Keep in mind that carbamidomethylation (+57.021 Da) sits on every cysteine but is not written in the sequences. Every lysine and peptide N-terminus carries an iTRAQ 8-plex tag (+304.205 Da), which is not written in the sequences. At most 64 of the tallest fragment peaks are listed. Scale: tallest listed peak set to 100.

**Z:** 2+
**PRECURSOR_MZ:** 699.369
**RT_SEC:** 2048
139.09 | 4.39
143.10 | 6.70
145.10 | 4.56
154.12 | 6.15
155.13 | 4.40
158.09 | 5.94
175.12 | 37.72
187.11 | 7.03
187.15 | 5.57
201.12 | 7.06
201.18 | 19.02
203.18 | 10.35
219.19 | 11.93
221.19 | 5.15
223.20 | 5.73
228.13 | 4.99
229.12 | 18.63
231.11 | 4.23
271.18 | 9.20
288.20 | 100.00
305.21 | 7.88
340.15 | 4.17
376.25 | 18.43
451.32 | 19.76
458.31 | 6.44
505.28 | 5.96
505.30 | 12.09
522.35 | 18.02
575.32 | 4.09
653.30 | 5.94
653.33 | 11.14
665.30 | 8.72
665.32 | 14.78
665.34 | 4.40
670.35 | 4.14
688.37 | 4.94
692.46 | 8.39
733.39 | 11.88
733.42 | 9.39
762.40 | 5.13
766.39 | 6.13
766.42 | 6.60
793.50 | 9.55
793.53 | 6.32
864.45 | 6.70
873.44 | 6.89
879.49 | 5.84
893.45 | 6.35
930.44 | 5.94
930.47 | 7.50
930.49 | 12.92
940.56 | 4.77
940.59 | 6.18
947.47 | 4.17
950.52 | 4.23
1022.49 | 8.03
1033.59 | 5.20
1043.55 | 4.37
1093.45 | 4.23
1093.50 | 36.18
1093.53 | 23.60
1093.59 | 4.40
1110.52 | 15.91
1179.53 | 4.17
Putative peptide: AEIDMMDIR (0.99)
PTMs: only the fixed ones | Formula: C51[13C]7H100N15[15N]O19S2 | Theoretical neutral mass: 1396.6997 Da | Share of listed intensity explained: 35% | Bonds covered: 6 of 8 | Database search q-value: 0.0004 | From protein: Annexin (ANXA5, A0ABI7ZFW7) | Species: Felis catus | Measured neutral mass: 1396.723 Da | Residues whose order the peaks leave open: I3-D4, M6-D7
What each peak is:
- 288.20: y(2)+
- 175.12: y(1)+
- 376.25: b(1)+
- 1110.52: b(7)+
- 665.32: y(5)+
- 505.30: b(2)+
- 733.39: b(4)+
- 271.18: y(2)-NH3+
- 864.45: b(5)+
- 158.09: y(1)-NH3+

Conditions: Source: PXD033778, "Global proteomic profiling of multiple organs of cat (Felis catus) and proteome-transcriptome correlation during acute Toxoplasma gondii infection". Species: Felis catus. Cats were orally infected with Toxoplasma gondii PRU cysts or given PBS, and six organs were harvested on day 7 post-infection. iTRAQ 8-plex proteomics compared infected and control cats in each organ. Sample details: time: 7 days post-infection. Cleaved with trypsin. Measurements were performed with TripleTOF 5600 as the instrument.